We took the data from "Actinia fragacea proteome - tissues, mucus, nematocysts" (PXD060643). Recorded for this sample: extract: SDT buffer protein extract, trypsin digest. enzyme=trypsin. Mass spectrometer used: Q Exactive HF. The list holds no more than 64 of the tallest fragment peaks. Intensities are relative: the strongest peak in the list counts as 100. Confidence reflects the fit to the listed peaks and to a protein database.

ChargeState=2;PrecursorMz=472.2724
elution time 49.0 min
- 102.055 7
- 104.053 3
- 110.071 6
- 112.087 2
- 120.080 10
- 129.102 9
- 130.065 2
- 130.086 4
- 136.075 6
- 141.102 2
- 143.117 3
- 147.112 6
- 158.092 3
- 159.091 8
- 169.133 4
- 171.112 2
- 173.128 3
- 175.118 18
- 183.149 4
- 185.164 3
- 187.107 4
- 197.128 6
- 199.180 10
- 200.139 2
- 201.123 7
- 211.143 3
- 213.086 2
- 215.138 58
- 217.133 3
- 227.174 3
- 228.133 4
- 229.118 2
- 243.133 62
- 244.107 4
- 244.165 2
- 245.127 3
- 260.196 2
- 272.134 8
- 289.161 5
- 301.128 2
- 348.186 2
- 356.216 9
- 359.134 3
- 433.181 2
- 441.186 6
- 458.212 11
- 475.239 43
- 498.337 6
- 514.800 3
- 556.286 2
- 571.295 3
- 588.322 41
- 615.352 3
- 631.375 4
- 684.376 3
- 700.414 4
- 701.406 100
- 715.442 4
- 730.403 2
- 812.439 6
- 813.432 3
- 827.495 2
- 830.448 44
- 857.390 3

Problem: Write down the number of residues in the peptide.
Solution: Residue count: 7.

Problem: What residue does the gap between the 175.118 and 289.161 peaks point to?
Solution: Gap: 114.043 | Match: asparagine (N) | Residue mass: 114.043

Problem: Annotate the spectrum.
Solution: E immonium 102.055, R-NH3 immonium 112.087, y1-NH3 158.092, W immonium 159.091, y1 175.118, int. LI-CO 199.180, a2 215.138, int. LI 227.174, b2 243.133, y2-NH3 272.134, y2 289.161, int. WN 301.128, b3 356.216, y3-NH3 458.212, y3 475.239, y4-NH3 571.295, y4 588.322, y5-NH3 684.376, y5 701.406, y6-H2O 812.439, y6 830.448

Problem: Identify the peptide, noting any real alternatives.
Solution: IELIWNR
Reliability: very strong
Other possibilities: none found

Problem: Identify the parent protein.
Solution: Fibronectin type III domain-containing protein-like (LOC116286544, A0A6P8GZP3, Actinia tenebrosa), residues 853 to 859 (shared; other genes: 1).